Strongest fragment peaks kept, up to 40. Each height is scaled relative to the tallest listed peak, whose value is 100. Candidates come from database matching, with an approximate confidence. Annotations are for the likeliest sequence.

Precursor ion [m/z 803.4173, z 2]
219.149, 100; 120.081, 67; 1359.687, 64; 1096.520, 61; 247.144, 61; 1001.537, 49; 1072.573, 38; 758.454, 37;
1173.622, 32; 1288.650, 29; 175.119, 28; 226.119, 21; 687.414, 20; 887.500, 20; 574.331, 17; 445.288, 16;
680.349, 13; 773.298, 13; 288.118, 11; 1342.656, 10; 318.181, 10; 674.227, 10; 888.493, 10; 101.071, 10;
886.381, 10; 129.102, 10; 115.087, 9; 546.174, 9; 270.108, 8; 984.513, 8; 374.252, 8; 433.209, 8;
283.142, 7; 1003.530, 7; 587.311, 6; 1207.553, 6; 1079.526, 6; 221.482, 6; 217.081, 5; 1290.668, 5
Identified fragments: 120.081: imm. F, 175.119: y1, 217.081: internal-DT, 219.149: a2, 247.144: b2, 270.108: internal-ADT-H2O, 288.118: internal-ADT, 318.181: b3, 374.252: y3, 433.209: b4, 445.288: y4, 574.331: y5, 587.311: y11(2+), 680.349: y13(2+), 687.414: y6, 758.454: y7, 887.500: y8, 984.513: y9-NH3, 1001.537: y9, 1072.573: y10, 1173.622: y11, 1288.650: y12, 1342.656: y13-NH3, 1359.687: y13
Suggested sequence: FVADTANEALEAAKR (almost certain, 99%)
PTMs: none | Matched intensity: 77% | Protein match: Succinate--CoA ligase [GDP-forming] subunit beta, mitochondrial (SUCLG2, Q96I99) | Protein positions: 60-74 | Precursor neutral mass: 1604.820 Da

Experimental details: Material from Homo sapiens was analysed. Recorded for this sample: material: liver tissue; method: LC-MS/MS, Q Exactive HF. The technique used to fragment the peptides was HCD.